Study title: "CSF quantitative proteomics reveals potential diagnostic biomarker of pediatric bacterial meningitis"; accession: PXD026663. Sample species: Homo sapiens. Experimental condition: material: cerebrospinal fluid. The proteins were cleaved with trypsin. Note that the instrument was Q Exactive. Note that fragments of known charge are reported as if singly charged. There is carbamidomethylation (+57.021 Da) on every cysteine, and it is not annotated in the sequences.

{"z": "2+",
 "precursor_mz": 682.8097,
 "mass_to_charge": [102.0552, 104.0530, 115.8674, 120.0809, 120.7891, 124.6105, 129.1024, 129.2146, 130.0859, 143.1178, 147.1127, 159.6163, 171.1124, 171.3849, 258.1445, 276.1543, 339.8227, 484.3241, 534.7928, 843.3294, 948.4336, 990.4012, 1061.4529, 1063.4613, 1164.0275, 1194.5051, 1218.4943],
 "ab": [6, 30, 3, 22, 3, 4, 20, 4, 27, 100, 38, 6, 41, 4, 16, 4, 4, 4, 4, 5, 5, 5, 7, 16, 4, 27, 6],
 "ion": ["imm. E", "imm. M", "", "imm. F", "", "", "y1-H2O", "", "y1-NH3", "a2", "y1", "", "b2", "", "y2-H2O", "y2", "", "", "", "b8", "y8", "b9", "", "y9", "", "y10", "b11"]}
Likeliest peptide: AVMDDFAAFVEK, carrying a sodium ion in place of a proton (+21.982 Da) at an undetermined site - 90%
Species: Homo sapiens
Measured neutral mass: 1363.605 Da